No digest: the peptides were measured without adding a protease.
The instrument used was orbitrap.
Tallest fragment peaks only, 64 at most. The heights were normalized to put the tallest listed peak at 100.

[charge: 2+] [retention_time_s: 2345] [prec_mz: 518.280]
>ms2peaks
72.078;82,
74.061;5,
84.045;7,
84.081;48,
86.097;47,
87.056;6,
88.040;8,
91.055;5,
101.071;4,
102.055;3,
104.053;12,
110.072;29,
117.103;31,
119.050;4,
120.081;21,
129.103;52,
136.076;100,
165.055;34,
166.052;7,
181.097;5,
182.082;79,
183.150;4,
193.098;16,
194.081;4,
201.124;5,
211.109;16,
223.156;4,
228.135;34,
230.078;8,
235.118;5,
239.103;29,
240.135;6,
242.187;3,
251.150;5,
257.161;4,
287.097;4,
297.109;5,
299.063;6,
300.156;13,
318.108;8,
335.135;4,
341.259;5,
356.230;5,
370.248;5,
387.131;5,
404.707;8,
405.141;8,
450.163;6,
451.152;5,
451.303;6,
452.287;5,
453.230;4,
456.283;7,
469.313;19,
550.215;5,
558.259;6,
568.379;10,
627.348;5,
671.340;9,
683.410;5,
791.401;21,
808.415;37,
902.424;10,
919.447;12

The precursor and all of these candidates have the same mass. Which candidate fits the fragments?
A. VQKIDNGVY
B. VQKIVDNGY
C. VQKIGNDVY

(B)
Totals of matched b and y ions: 6 for A, 8 for B and 6 for C.

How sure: 99%
Assigned peaks: 84.045 imm(Q-NH3) | 84.081 imm(K-NH3) | 86.097 imm(L/I) | 87.056 imm(N) | 88.040 imm(D) | 101.071 imm(Q) | 136.076 imm(Y) | 182.082 y1 | 211.109 b2-NH3 | 228.135 b2 | 230.078 internal-DN | 239.103 y2 | 242.187 internal-KI | 257.161 internal-QK | 287.097 internal-DNG | 335.135 y3-H2O | 356.230 b3 | 370.248 internal-QKI | 450.163 y4-H2O | 451.152 y4-NH3 | 451.303 b4-H2O | 452.287 b4-NH3 | 456.283 internal-KIVD | 469.313 b4 | 550.215 y5-NH3 | 568.379 b5 | 683.410 b6 | 791.401 y7-NH3 | 808.415 y7 | 919.447 y8-NH3